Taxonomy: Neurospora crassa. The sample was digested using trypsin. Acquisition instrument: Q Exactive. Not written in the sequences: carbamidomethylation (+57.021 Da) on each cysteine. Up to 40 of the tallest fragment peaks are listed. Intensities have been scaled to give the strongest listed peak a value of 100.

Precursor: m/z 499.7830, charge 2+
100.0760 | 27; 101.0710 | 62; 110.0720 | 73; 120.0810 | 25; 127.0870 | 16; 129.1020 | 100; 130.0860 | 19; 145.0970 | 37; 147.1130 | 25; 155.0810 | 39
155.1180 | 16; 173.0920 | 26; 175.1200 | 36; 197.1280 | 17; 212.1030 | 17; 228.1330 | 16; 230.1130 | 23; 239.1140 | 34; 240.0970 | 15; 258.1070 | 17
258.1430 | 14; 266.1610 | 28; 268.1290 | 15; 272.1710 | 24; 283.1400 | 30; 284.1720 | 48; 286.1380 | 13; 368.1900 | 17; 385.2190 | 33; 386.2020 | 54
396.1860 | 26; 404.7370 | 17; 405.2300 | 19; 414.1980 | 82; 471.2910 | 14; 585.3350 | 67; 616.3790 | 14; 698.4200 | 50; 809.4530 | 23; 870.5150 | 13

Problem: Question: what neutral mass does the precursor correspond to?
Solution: The expression (m/z − 1.00728) × 2 evaluates to 997.551 Da.

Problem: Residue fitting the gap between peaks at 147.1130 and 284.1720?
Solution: The spacing of 137.0590 matches histidine (H), whose residue mass is 137.0589.

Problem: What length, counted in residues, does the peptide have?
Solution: 9 residues.

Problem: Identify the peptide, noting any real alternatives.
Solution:
* ATQLSLTHK (almost certain, 99%)

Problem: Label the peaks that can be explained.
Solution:
101.0710	imm Q
110.0720	imm H
129.1020	y1-H2O
130.0860	y1-NH3
145.0970	a2
147.1130	y1
155.0810	b2-H2O
173.0920	b2
212.1030	TQ-H2O internal
230.1130	TQ internal
239.1140	TH internal
266.1610	y2-H2O
283.1400	b3-H2O
284.1720	y2
368.1900	y3-NH3
385.2190	y3
404.7370	y7-H2O++
405.2300	y7-NH3++
585.3350	y5
698.4200	y6
809.4530	y7-NH3

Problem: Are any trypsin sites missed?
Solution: Missed sites: 0.